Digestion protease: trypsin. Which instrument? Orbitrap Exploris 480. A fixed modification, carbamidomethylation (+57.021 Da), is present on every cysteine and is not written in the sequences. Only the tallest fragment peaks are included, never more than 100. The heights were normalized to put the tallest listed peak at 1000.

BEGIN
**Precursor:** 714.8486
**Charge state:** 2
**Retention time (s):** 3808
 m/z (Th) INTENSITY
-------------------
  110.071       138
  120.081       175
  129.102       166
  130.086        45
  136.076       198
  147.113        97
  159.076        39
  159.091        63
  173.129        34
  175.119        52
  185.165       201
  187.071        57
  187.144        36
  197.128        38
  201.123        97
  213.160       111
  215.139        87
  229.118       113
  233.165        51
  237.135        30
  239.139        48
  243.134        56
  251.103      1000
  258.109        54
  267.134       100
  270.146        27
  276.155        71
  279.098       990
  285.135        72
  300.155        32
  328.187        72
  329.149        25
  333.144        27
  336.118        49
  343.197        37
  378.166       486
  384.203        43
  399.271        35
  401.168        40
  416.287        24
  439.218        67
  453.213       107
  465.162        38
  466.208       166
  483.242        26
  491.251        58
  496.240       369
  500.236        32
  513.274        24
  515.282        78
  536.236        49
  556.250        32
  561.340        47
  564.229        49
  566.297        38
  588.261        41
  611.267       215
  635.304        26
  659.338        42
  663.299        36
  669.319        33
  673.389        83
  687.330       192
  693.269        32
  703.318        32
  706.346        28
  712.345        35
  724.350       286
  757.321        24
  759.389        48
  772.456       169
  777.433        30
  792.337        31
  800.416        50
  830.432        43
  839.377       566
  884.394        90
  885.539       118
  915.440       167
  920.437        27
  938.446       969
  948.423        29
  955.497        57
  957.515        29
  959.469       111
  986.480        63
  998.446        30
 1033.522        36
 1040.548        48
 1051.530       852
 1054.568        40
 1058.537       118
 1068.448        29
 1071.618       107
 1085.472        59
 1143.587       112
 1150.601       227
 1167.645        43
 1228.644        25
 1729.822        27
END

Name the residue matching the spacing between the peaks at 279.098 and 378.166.
The match is valine (V): gap 99.068, residue mass 99.068.

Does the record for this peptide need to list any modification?
Nope.

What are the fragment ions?
129.102: y1-H2O+ | 130.086: y1-NH3+ | 136.076: imm(Y) | 147.113: y1+ | 185.165: int(VI-CO) | 201.123: int(DI-CO) | 213.160: int(VI) | 229.118: int(DI) | 251.103: a2+ | 276.155: y2+ | 279.098: b2+ | 328.187: int(IVD) | 336.118: int(DGY) | 378.166: b3+ | 401.168: int(DIDG) | 439.218: y3+ | 465.162: int(DGYE) | 491.251: b4+ | 496.240: y4+ | 611.267: y5+ | 687.330: b6-H2O+ | 724.350: y6+ | 800.416: b7-H2O+ | 839.377: y7+ | 915.440: b8-H2O+ | 920.437: y8-H2O+ | 938.446: y8+ | 1033.522: y9-H2O+ | 1051.530: y9+ | 1150.601: y10+

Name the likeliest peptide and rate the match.
DYVIVDIDGYEK
Match probability: 99%

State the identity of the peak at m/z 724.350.
The signal at m/z 724.350 corresponds to y6+, namely the last 6 residues (IDGYEK), charge 1+.

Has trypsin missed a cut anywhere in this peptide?
None.